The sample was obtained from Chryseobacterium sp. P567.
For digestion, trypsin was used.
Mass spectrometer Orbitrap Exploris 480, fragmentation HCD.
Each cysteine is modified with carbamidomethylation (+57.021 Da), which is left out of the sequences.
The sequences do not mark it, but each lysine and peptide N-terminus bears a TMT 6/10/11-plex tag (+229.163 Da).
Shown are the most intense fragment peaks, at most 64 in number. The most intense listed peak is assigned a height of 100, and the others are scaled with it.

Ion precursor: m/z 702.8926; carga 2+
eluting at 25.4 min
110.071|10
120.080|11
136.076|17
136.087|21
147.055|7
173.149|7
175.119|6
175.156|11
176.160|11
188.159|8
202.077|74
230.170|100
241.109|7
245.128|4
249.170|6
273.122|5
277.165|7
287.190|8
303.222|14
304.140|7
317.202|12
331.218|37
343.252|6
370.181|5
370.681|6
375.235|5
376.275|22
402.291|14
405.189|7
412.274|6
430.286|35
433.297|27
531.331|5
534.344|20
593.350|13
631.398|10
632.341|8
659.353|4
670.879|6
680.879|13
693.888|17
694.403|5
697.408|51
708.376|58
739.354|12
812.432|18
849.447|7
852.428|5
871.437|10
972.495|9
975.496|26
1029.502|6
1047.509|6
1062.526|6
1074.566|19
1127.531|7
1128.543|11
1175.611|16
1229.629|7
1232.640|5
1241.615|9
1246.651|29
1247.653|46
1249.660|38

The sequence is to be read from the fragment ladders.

Precursor at m/z 702.8926 and 2+, hence neutral mass 1403.771 Da.

y-ion series, C-terminus onward, starting at 19.018 (water plus a proton):
y1 376.275: +357.257 = K(+229.16)
y2 433.297: +57.022 = G
y3 534.344: +101.047 = T
y4 697.408: +163.064 = Y
y5 812.432: +115.024 = D
y6 975.496: +163.064 = Y
y7 1074.566: +99.070 = V
Last y -> MH+ (whole peptide): 330.21 = T with the terminal +229.16

The b-ion series, read from the N-terminus, with a start of 1.007 (one proton):
b1 331.218: +330.211 = T with the terminal +229.16
b2 430.286: +99.068 = V
b3 593.350: +163.064 = Y
b4 708.376: +115.026 = D
b5 871.437: +163.061 = Y
b6 972.495: +101.058 = T
b7 1029.502: +57.007 = G
Between the last b ion and the whole peptide (MH+ - H2O): 357.27 = K(+229.16)

The peptide that matches is TVYDYTGK, with a calculated mass of 1403.770 Da.

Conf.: 0.99
Fragment annotation:
imm Y	136.076
tag ion	230.170
a1	303.222
b1	331.218
y1	376.275
a2	402.291
b2-H2O	412.274
b2	430.286
y2	433.297
y3	534.344
b3	593.350
parent-H2O++	693.888
y4	697.408
b4	708.376
y5	812.432
b5	871.437
b6	972.495
y6	975.496
b7	1029.502
y7	1074.566